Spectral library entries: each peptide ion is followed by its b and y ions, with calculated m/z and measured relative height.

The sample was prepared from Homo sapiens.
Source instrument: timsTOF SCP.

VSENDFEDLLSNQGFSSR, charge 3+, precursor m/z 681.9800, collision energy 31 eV
peak(277.140, 715) [y5++]
peak(341.169, 672) [y6++]
peak(349.183, 530) [y3+]
peak(398.191, 579) [y7++]
peak(441.707, 796) [y8++]
peak(496.251, 493) [y4+]
peak(545.220, 542) [b5+]
peak(553.273, 660) [y5+]
peak(612.304, 740) [y11++]
peak(681.331, 999) [y6+]
peak(795.374, 697) [y7+]
peak(882.406, 462) [y8+]
peak(936.358, 308) [b8+]
peak(1049.442, 801) [b9+]

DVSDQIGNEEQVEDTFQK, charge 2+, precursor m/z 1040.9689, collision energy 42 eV
peak(302.135, 414) [b3+]
peak(417.162, 707) [b4+]
peak(422.240, 999) [y3+]
peak(523.287, 471) [y4+]
peak(545.220, 162) [b5+]
peak(638.314, 479) [y5+]
peak(658.304, 593) [b6+]
peak(715.326, 926) [b7+]
peak(767.357, 747) [y6+]
peak(829.369, 666) [b8+]
peak(866.425, 617) [y7+]
peak(958.411, 609) [b9+]
peak(994.484, 503) [y8+]
peak(1087.454, 244) [b10+]
peak(1123.527, 260) [y9+]
peak(1252.569, 81) [y10+]
peak(1423.634, 300) [y12+]
peak(1443.623, 211) [b13+]

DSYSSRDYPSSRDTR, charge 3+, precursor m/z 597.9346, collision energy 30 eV
peak(276.167, 582) [y2+]
peak(487.696, 582) [b8++]
peak(491.241, 494) [y8++]
peak(548.755, 220) [y9++]
peak(701.305, 456) [b12++]
peak(758.819, 626) [b13++]
peak(811.322, 999) [b7+]

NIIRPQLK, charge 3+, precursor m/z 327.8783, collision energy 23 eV
peak(243.158, 959) [y4++]
peak(260.197, 668) [y2+]
peak(321.208, 736) [y5++]
peak(377.750, 999) [y6++]
peak(388.255, 520) [y3+]
peak(485.308, 695) [y4+]
peak(497.319, 614) [b4+]
peak(641.409, 283) [y5+]

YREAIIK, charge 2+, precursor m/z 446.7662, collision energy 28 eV
peak(320.172, 372) [b2+]
peak(444.318, 440) [y4+]
peak(449.214, 999) [b3+]
peak(520.251, 444) [b4+]
peak(573.361, 364) [y5+]
peak(633.336, 334) [b5+]
peak(729.462, 360) [y6+]
peak(746.420, 406) [b6+]